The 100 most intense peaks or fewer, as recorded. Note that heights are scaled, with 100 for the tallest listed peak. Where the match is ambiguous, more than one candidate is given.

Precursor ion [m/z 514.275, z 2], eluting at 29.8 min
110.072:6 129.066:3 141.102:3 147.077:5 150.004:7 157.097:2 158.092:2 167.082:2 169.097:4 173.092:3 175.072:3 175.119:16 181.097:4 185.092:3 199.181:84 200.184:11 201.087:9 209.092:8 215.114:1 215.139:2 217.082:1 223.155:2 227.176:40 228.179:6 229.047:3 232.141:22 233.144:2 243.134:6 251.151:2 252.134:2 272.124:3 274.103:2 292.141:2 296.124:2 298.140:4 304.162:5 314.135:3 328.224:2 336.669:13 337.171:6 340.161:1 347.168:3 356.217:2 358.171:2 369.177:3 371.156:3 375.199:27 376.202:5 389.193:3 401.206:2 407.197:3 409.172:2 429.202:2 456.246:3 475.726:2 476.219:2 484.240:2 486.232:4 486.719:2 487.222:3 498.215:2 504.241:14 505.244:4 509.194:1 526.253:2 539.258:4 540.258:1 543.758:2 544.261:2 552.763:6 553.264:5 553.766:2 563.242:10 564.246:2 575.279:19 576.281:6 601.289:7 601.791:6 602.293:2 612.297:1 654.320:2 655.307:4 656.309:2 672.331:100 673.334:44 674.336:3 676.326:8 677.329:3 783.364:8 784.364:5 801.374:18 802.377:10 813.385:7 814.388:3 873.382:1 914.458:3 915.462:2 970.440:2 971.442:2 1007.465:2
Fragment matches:
y1: 175.119
y2: 304.162
y3: 375.199
y4: 504.241
y5: 575.279
y6: 672.331
y6^2+: 336.669
y7: 801.374
y8: 914.458
b2: 227.176
b3: 356.217
y1-17: 158.092
y3-17: 358.171
y4-18: 486.232
y6-18: 654.320
y6-17: 655.307
y7-18: 783.364
a2: 199.181
a3: 328.224
internal-PA-28: 141.102
internal-PA: 169.097
internal-AE-28: 173.092
internal-AE: 201.087
internal-LE-28: 215.139
internal-LE: 243.134
internal-AEA: 272.124
internal-EPA: 298.140
internal-PAEA: 369.177
a2 13C: 200.184
b2 13C: 228.179
y6^2+ 13C: 337.171
y3 13C: 376.202
y4 13C: 505.244
y5 13C: 576.281
y6-17 13C: 656.309
y6 13C: 673.334
y6 13C2: 674.336
y7-18 13C: 784.364
y7 13C: 802.377
y8 13C: 915.462
Top candidate: LLEPAEAER
Estimated confidence: very strong
Runners-up: none in contention
Formula: C44H74N12O16
Intensity explained: 71%
Cleavages seen: 8 of 8
Protein: Tumor necrosis factor receptor superfamily member 10B (TNFRSF10B, O14763)
Location: 311-319
Residues the ladder does not order: none

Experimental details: The sample was prepared from Homo sapiens. Acquired with HCD fragmentation.